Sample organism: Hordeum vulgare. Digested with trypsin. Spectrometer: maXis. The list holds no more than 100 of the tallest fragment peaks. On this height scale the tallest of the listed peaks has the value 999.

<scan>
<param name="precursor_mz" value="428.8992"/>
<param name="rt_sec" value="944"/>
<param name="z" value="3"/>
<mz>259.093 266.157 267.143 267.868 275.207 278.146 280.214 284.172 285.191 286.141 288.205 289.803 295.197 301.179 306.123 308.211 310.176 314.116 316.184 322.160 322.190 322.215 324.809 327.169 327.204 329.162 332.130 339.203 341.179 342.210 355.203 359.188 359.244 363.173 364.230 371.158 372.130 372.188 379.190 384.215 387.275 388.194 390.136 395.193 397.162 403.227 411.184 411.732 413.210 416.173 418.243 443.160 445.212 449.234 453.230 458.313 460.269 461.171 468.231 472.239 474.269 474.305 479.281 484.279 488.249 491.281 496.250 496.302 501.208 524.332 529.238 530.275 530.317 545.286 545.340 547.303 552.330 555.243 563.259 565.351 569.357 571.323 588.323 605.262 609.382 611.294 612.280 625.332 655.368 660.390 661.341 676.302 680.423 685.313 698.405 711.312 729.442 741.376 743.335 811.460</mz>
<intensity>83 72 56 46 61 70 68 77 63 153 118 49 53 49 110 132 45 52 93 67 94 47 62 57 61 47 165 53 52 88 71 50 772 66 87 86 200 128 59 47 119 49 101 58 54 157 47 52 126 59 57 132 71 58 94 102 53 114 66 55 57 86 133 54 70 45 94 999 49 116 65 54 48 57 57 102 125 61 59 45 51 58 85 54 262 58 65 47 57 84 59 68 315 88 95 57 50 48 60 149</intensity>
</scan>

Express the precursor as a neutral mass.
1283.676 Da; that is (m/z − 1.00728) times 3.

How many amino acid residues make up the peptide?
11 amino acid residues.

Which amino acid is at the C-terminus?
Arginine [R].

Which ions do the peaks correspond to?
314.116: internal EMA-H2O
322.190: internal ALH
327.169: b3-H2O+
332.130: internal EMA
342.210: y3-NH3+
359.244: y3+
390.136: internal EEM
395.193: b7++
445.212: internal EMAL
453.230: internal MALH
461.171: internal EEMA
479.281: y4-NH3+
496.302: y4+
605.262: b5+
609.382: y5+
676.302: b6+
680.423: y6+
811.460: y7+

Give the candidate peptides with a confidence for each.
SKEEMALHLAR
Probability: 0.99

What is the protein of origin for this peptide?
Kinesin motor domain-containing protein (LOC123425674, A0A8I6XC31), residues 194 to 204; number of other genes with the same peptide: 1.

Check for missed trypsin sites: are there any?
Yes, 1; the enzyme did not cut after K2.